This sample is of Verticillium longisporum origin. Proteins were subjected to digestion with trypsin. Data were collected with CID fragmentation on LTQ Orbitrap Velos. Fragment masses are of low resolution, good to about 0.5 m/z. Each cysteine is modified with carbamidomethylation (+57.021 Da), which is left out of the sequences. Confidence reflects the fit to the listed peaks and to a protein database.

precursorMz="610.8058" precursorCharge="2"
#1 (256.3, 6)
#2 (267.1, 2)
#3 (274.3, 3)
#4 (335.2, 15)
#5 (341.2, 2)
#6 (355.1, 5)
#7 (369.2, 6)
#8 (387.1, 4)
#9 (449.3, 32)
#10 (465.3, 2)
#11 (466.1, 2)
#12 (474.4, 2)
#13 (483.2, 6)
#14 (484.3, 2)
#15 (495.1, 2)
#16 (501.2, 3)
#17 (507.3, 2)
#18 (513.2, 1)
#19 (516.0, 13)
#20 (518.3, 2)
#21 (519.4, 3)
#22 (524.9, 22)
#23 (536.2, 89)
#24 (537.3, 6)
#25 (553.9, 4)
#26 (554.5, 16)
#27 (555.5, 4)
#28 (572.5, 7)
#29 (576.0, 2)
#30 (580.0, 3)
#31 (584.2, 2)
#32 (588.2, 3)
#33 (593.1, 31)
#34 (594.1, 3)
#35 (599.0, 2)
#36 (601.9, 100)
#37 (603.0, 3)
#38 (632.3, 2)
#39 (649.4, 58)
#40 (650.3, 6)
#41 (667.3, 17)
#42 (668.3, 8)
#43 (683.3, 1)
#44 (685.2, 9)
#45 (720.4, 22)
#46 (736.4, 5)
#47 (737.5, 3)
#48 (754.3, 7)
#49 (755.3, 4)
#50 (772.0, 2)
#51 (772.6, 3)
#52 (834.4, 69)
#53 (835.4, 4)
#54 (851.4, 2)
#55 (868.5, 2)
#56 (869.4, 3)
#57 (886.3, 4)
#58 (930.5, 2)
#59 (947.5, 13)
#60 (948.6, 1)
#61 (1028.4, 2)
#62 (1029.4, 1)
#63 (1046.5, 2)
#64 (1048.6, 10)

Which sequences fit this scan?
TATINALSNCR, probability 99%

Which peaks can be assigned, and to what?
y2 at 335.2, y3 at 449.3, y4 at 536.2, y5 at 649.4, y6 at 720.4, y7 at 834.4, y8 at 947.5, y9 at 1048.6, y9^2+ at 524.9, b3 at 274.3, b4 at 387.1, b5 at 501.2, b7 at 685.2, b8 at 772.6, y4-18 at 518.3, y9-18^2+ at 516.0, b3-18 at 256.3, b4-18 at 369.2, b7-18 at 667.3, b9-18 at 868.5, b9-17 at 869.4, parent-18^2+ at 601.9, y4 iso1 at 537.3, y5 iso1 at 650.3, b7-18 iso1 at 668.3, y7 iso1 at 835.4, y8 iso1 at 948.6

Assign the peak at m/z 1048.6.
The m/z 1048.6 peak is y9, meaning the last 9 residues (TINALSNCR), charge 1+.

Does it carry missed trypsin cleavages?
Missed cleavages: none.

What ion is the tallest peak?
The signal at m/z 601.9 is annotated parent-18^2+: the whole peptide after loss of water.